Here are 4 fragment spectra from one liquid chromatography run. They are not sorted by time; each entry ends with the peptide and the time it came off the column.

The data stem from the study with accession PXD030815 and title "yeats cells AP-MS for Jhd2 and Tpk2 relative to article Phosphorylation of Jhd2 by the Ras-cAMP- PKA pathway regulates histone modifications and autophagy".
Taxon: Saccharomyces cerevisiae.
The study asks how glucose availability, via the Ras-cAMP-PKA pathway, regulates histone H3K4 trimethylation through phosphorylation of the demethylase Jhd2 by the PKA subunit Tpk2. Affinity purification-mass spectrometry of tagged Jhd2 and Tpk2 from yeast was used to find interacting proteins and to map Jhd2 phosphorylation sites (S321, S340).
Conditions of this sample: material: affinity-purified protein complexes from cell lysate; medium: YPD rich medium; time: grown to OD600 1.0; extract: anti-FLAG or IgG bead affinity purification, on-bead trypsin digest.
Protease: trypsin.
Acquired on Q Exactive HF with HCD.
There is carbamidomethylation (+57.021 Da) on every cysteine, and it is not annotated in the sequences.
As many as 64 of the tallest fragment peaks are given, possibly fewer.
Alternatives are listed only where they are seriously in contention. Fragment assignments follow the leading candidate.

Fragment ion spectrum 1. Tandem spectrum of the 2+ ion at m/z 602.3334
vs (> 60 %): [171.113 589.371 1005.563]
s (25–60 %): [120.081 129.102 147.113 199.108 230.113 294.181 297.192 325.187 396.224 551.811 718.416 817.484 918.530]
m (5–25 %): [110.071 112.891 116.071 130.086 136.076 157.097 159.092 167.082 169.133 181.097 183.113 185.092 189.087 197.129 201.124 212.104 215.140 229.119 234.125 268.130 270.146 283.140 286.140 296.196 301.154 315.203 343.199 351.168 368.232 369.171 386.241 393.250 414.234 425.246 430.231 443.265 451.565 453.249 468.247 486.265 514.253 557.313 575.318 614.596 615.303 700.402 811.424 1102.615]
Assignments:
  147.113 y_1 +K
  294.181 y_2 +F
  393.250 y_3 +V
  589.371 y_5 +PV
  718.416 y_6 +E
  817.484 y_7 +V
  918.530 y_8 +T
  1005.563 y_9 +S
  1102.615 y_10 +P
  551.811 y_10^2
  199.108 b_2 +TP
  286.140 b_3 +S
  615.303 b_6 +TVE
  811.424 b_8 +PV
  129.102 y_1-H2O
  130.086 y_1-NH3
  700.402 y_6-H2O
  181.097 b_2-H2O
  268.130 b_3-H2O
  468.247 b_5-H2O
  171.113 a_2
  157.097 internal PS-CO
  167.082 internal PS-H2O
  169.133 internal PV-CO
  183.113 internal TV-H2O
  185.092 internal PS
  189.087 internal ST
  197.129 internal PV
  201.124 internal TV
  229.119 internal VE
  296.196 internal PVV
  443.265 internal PVVF
  514.253 internal PSTVE
  120.081 imm F
Best match: TPSTVEPVVFK - 0.99
Elution time: 18.3 minutes

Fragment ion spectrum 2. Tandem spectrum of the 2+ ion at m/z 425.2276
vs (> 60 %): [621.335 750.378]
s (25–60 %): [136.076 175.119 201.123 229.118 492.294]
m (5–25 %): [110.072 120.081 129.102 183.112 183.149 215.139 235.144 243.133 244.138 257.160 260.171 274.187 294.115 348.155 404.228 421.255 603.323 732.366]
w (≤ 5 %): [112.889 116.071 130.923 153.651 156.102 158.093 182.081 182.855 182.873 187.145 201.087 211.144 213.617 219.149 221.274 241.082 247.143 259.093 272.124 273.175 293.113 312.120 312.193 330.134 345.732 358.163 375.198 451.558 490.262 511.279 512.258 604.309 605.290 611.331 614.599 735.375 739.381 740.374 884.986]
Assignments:
  175.119 y_1 +R
  274.187 y_2 +V
  421.255 y_3 +F
  492.294 y_4 +A
  621.335 y_5 +E
  750.378 y_6 +E
  229.118 b_2 +VE
  358.163 b_3 +E
  158.093 y_1-NH3
  257.160 y_2-NH3
  404.228 y_3-NH3
  603.323 y_5-H2O
  604.309 y_5-NH3
  732.366 y_6-H2O
  201.123 a_2
  201.087 internal EA
  219.149 internal FV-CO
  241.082 internal EE-H2O
  247.143 internal FV
  259.093 internal EE
  348.155 internal EAF
  120.081 imm F
Best match: VEEAFVR - 0.99
Elution time: 10.0 minutes

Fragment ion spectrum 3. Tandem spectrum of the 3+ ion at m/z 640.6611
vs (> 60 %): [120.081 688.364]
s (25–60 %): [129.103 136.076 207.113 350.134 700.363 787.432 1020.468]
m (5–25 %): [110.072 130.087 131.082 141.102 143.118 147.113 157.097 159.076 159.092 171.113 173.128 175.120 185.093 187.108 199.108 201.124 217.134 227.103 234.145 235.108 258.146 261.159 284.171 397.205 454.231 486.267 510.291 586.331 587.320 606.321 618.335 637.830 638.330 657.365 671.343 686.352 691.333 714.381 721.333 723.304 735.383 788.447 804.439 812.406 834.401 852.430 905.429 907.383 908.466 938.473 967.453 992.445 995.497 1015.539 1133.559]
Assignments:
  147.113 y_1 +K
  284.171 y_2 +H
  486.267 y_4 +TT
  587.320 y_5 +T
  688.364 y_6 +T
  787.432 y_7 +V
  1015.539 y_9 +DI
  671.343 b_6
  834.401 b_7 +Y
  905.429 b_8 +A
  1020.468 b_9 +D
  1133.559 b_10 +I
  129.103 y_1-H2O
  130.087 y_1-NH3
  157.097 internal PS-CO
  173.128 internal VT-CO
  185.093 internal PS
  201.124 internal VT
  207.113 internal YA-CO
  235.108 internal YA
  350.134 internal YAD
  723.304 internal PFEYAD
  110.072 imm H
  120.081 imm F
  136.076 imm Y
Best match: IPSPFEYADIVTTTTHK - 0.98
Elution time: 38.2 minutes

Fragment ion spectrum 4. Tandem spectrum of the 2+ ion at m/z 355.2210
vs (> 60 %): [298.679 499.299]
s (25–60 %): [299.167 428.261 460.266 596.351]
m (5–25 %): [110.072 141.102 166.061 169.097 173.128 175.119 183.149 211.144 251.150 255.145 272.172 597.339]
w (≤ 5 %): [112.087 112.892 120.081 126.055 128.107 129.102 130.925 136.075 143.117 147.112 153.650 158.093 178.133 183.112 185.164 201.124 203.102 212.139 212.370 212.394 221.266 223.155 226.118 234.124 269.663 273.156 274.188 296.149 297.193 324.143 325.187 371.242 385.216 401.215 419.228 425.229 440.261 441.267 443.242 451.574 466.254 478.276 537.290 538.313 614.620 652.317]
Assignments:
  175.119 y_1 +R
  272.172 y_2 +P
  371.242 y_3 +V
  428.261 y_4 +G
  499.299 y_5 +A
  596.351 y_6 +P
  298.679 y_6^2
  211.144 b_2 +IP
  158.093 y_1-NH3
  255.145 y_2-NH3
  183.149 a_2
  141.102 internal PA-CO
  169.097 internal PA
  226.118 internal PAG
  325.187 internal PAGV
  112.087 imm R-NH3
Best match: IPAGVPR - 0.99
Elution time: 7.9 minutes